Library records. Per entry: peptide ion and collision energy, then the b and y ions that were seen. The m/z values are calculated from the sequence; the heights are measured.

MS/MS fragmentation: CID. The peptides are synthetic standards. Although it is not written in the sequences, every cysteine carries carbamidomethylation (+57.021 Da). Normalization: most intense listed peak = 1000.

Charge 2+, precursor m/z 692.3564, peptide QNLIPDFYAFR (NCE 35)
243.109[30] = b2
356.193[120] = b3
458.222[20] = y7²⁺
469.277[160] = b4
514.764[10] = y8²⁺
556.288[20] = y4
703.356[20] = y5
915.436[1000] = y7
1028.520[90] = y8
1141.604[30] = y9

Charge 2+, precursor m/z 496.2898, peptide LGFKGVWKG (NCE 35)
171.113[30] = b2
204.134[90] = y2
273.655[20] = y5²⁺
318.181[30] = b3
337.703[20] = y6²⁺
390.214[120] = y3
394.726[20] = b7²⁺
411.237[240] = y7²⁺
439.748[370] = y8²⁺
446.276[70] = b4
458.774[240] = b8²⁺
489.282[20] = y4
503.298[10] = b5
546.303[320] = y5
602.366[340] = b6
674.398[130] = y6
788.445[1000] = b7
821.467[70] = y7
878.488[80] = y8

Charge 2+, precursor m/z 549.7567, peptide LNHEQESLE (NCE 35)
228.134[10] = b2
261.145[180] = y2
348.177[110] = y3
365.193[40] = b3
376.172[40] = b6²⁺
419.688[140] = b7²⁺
436.193[20] = y7²⁺
476.230[1000] = b8²⁺
477.219[240] = y4
493.215[30] = y8²⁺
494.236[100] = b4
605.278[70] = y5
622.294[260] = b5
734.320[60] = y6
751.337[990] = b6
838.369[560] = b7
871.379[10] = y7
951.453[840] = b8

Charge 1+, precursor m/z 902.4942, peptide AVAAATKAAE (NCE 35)
313.187[40] = b4
384.224[80] = b5
418.230[100] = y4
485.272[180] = b6
519.277[100] = y5
590.314[110] = y6
613.367[210] = b7
661.352[100] = y7
684.404[880] = b8
732.389[80] = y8
755.441[1000] = b9

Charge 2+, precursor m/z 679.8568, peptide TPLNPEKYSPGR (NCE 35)
199.108[10] = b2
312.192[80] = b3
329.193[100] = y3
354.195[10] = y6²⁺
416.225[140] = y4
426.235[220] = b4
467.243[110] = y8²⁺
515.764[70] = b9²⁺
523.287[20] = b5
524.265[150] = y9²⁺
564.290[20] = b10²⁺
579.289[200] = y5
580.807[200] = y10²⁺
629.333[280] = y11²⁺
652.330[80] = b6
707.383[130] = y6
780.425[40] = b7
836.426[40] = y7
933.479[1000] = y8
943.488[40] = b8
1030.520[120] = b9
1047.522[270] = y9
1160.606[80] = y10
1184.595[30] = b11

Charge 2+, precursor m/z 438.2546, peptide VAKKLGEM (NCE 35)
150.058[100] = y1
171.113[200] = b2
279.101[20] = y2
299.208[30] = b3
336.122[30] = y3
353.202[620] = y6²⁺
363.729[200] = b7²⁺
388.720[1000] = y7²⁺
427.303[100] = b4
449.206[40] = y4
540.387[110] = b5
577.301[400] = y5
597.408[30] = b6
705.396[830] = y6
726.451[150] = b7
776.433[260] = y7

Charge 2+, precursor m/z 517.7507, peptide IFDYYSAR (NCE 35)
246.156[20] = y2
261.160[260] = b2
333.188[70] = y3
376.187[140] = b3
461.209[20] = y7²⁺
496.251[170] = y4
539.250[50] = b4
659.315[160] = y5
702.313[50] = b5
774.342[1000] = y6
789.345[10] = b6
921.410[100] = y7

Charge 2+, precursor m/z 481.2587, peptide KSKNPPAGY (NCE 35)
182.081[110] = y1
216.134[50] = b2
239.103[110] = y2
310.140[30] = y3
326.692[20] = b6²⁺
344.229[100] = b3
362.211[90] = b7²⁺
373.695[70] = y7²⁺
390.722[130] = b8²⁺
407.193[120] = y4
458.272[210] = b4
504.245[1000] = y5
555.325[30] = b5
618.288[120] = y6
652.378[30] = b6
723.415[120] = b7
746.383[170] = y7
780.436[100] = b8
833.415[670] = y8